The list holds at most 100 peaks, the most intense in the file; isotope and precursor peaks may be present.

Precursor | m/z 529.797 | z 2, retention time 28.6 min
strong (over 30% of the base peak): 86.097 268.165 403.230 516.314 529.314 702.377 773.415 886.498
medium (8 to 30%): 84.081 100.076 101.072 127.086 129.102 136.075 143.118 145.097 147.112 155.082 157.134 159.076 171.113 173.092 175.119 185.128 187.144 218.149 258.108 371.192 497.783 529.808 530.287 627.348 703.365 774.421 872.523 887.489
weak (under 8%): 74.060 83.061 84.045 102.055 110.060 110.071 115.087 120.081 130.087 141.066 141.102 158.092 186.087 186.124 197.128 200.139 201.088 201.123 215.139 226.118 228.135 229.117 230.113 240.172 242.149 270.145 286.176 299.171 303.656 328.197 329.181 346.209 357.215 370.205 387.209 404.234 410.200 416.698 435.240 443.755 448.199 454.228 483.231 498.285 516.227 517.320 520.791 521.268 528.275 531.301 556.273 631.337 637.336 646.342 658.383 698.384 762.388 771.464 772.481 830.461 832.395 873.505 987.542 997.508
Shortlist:
1) ATLAE(cam)LGQAK - 0.90
Mods: carbamidomethylation on E5
Elemental formula: C45H79N13O16
Calculated mass: 1057.5768 Da
Explained intensity: 70%
Backbone bonds with an ion: 9 of 9
Stretches of unproven order: none
Fragment annotation: [(74.060, "imm(T)"), (84.045, "imm(Q-17)"), (84.081, "imm(K-17)"), (86.097, "imm(L/I)"), (101.072, "imm(Q)"), (129.102, "y1-18"), (130.087, "y1-17"), (143.118, "internal LG-28"), (145.097, "a2"), (147.112, "y1"), (155.082, "b2-18"), (157.134, "internal LA-28"), (158.092, "internal GQ-28"), (171.113, "internal LG"), (173.092, "b2"), (185.128, "internal LA"), (186.087, "internal GQ"), (187.144, "internal TL-28"), (197.128, "internal TL-18"), (200.139, "y2-18"), (201.123, "y2-17"), (215.139, "internal TL"), (218.149, "y2"), (230.113, "internal AE(cam)-28"), (258.108, "internal AE(cam)"), (268.165, "b3-18"), (286.176, "b3"), (299.171, "internal LGQ"), (328.197, "y3-18"), (329.181, "y3-17"), (346.209, "y3"), (357.215, "b4"), (370.205, "internal LGQA"), (371.192, "internal LAE(cam)"), (387.209, "y7^2"), (403.230, "y4"), (404.234, "y4 isotope"), (435.240, "y8-17^2"), (443.755, "y8^2"), (516.314, "y5"), (517.320, "y5 isotope"), (520.791, "precursor-18^2"), (702.377, "y6"), (773.415, "y7"), (774.421, "y7 isotope"), (886.498, "y8"), (987.542, "y9")]

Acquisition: Sample from Burkholderia sp. H5.7(2011). Proteins were cut into peptides with trypsin. Which instrument? Q Exactive.